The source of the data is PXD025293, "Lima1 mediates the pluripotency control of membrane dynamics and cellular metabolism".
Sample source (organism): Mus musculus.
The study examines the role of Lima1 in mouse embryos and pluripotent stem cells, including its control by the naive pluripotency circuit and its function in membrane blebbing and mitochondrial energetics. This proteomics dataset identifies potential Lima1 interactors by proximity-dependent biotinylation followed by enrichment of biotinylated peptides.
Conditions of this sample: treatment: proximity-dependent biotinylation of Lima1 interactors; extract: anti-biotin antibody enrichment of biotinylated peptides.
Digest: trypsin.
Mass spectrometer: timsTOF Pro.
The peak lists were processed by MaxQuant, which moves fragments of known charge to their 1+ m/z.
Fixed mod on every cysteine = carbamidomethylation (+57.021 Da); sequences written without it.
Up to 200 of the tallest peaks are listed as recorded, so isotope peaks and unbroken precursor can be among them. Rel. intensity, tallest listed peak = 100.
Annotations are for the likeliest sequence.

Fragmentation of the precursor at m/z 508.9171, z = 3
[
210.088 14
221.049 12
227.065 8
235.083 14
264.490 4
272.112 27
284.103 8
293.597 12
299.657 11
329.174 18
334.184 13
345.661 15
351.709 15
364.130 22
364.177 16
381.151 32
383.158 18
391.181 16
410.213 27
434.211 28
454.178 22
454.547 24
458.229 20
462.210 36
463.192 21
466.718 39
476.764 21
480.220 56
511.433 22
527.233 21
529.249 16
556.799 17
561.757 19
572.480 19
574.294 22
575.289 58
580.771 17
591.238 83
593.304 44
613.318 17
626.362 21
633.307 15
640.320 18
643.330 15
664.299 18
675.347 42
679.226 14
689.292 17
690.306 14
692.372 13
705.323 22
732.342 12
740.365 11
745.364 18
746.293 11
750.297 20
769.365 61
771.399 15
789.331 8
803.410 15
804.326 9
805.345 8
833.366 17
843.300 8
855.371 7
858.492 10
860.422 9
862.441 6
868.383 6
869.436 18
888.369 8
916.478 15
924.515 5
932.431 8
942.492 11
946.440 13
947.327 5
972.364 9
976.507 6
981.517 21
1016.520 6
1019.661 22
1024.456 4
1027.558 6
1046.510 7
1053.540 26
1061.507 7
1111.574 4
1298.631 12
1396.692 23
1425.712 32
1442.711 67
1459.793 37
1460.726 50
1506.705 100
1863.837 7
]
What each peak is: y3 +M(ox)CK 454.178 | y4 +H 591.238 | y6 +EL 833.366 | y7 +V 932.431 | y7(2+) 466.718 | b3 +ENH 381.151 | b4 +V 480.220 | b5 +L 593.304 | b6 +V 692.372 | y5-CH4SO 640.320 | y6-CH4SO 769.365 | y8-CH4SO 981.517 | b2-NH3 227.065 | b4-H2O 462.210 | b4-NH3 463.192 | b5-H2O 575.289 | b6-NH3 675.347 | b7-H2O 803.410 | b9-H2O 1053.540
Best match: ENHVLVELHM(ox)CK
Reliability: confident
Formula: C64H105N19O20S2 | Theoretical neutral mass: 1523.7225 Da | Error: +4.6 ppm | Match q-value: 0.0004 | Protein match: Leucine-rich repeat-containing protein 34 (Lrrc34, Q9DAM1) | Protein positions: 215-226 | Protein's organism: Mus musculus | Residues the ladder does not order: E1-H3, E7-L8, M10-K12